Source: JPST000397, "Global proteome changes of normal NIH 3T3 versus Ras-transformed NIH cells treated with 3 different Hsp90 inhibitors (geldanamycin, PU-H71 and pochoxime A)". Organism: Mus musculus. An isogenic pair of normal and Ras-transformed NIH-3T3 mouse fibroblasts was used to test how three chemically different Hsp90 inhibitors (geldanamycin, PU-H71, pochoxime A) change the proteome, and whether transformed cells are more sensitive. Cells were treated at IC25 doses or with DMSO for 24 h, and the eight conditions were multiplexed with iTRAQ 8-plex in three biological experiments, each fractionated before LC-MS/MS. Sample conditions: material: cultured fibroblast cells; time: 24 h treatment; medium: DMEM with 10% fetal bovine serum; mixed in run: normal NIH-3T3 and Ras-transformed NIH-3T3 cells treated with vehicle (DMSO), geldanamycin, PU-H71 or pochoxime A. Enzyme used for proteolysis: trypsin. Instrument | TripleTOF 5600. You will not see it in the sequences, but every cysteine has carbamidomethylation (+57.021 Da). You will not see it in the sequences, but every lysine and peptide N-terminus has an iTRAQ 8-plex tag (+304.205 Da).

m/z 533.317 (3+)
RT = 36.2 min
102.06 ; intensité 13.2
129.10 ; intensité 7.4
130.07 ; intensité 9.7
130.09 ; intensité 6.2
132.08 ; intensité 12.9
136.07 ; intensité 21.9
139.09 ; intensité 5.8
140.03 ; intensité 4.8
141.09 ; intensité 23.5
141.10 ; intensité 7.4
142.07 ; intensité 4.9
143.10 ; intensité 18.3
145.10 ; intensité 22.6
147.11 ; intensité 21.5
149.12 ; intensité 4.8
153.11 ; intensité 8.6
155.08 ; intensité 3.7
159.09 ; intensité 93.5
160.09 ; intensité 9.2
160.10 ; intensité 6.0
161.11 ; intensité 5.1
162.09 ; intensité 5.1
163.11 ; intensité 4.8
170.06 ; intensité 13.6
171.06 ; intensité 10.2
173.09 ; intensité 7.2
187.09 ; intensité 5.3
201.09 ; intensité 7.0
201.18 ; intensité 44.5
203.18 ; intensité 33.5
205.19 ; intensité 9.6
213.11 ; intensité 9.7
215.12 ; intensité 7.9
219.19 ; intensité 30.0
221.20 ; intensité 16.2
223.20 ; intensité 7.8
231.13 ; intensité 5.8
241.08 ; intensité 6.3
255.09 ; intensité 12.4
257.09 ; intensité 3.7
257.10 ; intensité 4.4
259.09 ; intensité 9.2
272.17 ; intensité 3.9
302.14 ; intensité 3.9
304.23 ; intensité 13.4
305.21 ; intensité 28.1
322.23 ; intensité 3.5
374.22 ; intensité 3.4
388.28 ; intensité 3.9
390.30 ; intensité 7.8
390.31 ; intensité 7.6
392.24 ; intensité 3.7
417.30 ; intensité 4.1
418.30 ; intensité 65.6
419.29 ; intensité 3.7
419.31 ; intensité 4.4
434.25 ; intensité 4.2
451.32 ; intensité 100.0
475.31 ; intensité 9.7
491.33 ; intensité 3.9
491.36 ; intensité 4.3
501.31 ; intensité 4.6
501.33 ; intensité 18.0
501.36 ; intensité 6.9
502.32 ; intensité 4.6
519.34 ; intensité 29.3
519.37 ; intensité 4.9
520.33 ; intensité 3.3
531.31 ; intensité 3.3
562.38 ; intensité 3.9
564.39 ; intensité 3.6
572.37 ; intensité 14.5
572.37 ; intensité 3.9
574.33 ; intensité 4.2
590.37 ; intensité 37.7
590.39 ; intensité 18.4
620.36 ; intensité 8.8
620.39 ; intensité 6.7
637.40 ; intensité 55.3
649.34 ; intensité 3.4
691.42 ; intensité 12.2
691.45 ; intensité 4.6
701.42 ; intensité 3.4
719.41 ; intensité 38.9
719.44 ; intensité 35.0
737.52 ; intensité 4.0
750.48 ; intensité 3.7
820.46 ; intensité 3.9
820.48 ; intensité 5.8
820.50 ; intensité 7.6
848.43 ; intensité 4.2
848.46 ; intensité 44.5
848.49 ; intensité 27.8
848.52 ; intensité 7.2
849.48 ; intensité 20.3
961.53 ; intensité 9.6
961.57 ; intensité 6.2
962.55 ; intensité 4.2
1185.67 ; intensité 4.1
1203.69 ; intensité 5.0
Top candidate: LTAEELWK (near certain, 99%)
Modified residues: only the fixed ones
Formula: C60[13C]14H120N16[15N]2O20
Theoretical neutral mass: 1596.9337 Da
Share of listed intensity explained: 42%
Taxon: Mus musculus
Observed mass: 1596.929 Da
Stretches of unproven order: none
Annotation: 451.32 [y1 +K], 637.40 [y2 +W], 750.48 [y3 +L], 418.30 [b1 +L], 519.34 [b2 +T], 590.39 [b3 +A], 719.41 [b4 +E], 848.46 [b5 +E], 961.57 [b6 +L], 620.36 [y2-NH3], 501.33 [b2-H2O], 572.37 [b3-H2O], 701.42 [b4-H2O], 390.30 [a1], 491.36 [a2], 562.38 [a3], 691.42 [a4], 159.09 [imm W], 305.21 [whole tag]